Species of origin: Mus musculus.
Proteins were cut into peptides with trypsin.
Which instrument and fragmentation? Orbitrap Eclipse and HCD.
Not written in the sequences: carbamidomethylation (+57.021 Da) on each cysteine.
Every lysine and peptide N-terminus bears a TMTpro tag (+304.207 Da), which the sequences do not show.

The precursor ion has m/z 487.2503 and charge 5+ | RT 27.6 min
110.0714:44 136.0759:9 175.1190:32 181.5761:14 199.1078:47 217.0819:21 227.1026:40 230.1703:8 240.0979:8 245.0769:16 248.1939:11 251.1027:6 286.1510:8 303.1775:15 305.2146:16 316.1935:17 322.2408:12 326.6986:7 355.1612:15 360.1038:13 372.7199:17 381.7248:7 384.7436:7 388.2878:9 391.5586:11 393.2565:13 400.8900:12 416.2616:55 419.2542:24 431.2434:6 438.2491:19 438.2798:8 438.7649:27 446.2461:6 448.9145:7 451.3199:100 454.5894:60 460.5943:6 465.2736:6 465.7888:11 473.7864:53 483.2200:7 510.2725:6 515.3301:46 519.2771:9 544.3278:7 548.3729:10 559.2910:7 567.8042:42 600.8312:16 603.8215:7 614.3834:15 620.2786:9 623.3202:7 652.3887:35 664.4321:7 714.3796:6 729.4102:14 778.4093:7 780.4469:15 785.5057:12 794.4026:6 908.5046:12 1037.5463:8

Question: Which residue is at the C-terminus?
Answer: R, that is, arginine.

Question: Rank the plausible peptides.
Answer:
1. GRHLS[+79.9663]HPEPEQQHVIQR 99%

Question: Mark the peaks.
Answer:
ion	m/z
immonium H	110.07
y1	175.12
y2-NH3	286.15
y2	303.18
whole tag	305.21
y5++	326.70
internal PEQ	355.16
b4++	384.74
y3	416.26
b5-H3PO4++	419.25
y7-NH3++	446.25
internal PEQQ	483.22
y8-H2O++	510.27
y4	515.33
y8++	519.28
y9-NH3++	559.29
y9++	567.80
b8-H3PO4++	600.83
internal PEQQH	620.28
y10-H2O++	623.32
y5	652.39
y6	780.45
y7	908.50
y8	1037.55

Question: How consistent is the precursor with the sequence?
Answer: We calculate m/z 487.2512, so the error is -1.8 ppm.